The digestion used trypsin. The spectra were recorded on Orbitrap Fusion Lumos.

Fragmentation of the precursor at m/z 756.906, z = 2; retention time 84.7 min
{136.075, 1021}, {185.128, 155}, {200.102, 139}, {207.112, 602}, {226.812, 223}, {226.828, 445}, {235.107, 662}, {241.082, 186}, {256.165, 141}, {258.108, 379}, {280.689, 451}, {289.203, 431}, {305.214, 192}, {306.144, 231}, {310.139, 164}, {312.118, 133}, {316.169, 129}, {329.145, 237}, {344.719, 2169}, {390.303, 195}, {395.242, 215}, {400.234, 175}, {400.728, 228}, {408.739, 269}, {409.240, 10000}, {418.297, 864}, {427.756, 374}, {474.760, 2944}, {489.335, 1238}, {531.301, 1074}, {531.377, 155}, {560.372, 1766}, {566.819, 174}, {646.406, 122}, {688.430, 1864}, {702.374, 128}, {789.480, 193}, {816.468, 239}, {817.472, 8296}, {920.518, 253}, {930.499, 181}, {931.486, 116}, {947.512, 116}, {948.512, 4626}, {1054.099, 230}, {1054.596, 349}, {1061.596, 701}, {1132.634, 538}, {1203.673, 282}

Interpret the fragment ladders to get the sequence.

Precursor record: m/z 756.906 | charge 2+ | neutral mass 1511.797 Da.

b ladder from the N-terminus, baseline proton = 1.007:
b1 418.297: +417.290 = L/I with the terminal +304.21
b2 489.335: +71.038 = A
b3 560.372: +71.037 = A
b4 688.430: +128.058 = Q
b5 817.472: +129.042 = E
b6 948.512: +131.040 = M
b7 1061.596: +113.084 = L/I
b8 1132.634: +71.038 = A
b9 1203.673: +71.039 = A
The whole peptide (MH+ - H2O) lies 291.12 above the last b ion, matching a gap that could be Q + Y

Result: [+304.2071]-LAAQEMLAA<291.12>, incomplete where a mass is shown. Mass does not tell L from I, so L stands for either.

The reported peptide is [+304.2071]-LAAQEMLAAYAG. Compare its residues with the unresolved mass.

291.12 = YAG (calculated 291.122)
The peptide's calculated mass is 1511.798 Da.

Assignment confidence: high
Assigned peaks:
m/z 136.075: immonium Y
m/z 185.128: internal LA
m/z 200.102: internal AQ
m/z 207.112: internal AY-CO
m/z 235.107: internal AY
m/z 256.165: internal LAA
m/z 258.108: internal QE
m/z 305.214: whole tag
m/z 306.144: internal AAY
m/z 310.139: y3
m/z 316.169: internal MLA
m/z 329.145: internal AQE
m/z 390.303: a1
m/z 418.297: b1
m/z 489.335: b2
m/z 560.372: b3
m/z 688.430: b4
m/z 789.480: a5
m/z 817.472: b5
m/z 920.518: a6
m/z 930.499: b6-H2O
m/z 931.486: b6-NH3
m/z 948.512: b6
m/z 1061.596: b7
m/z 1132.634: b8
m/z 1203.673: b9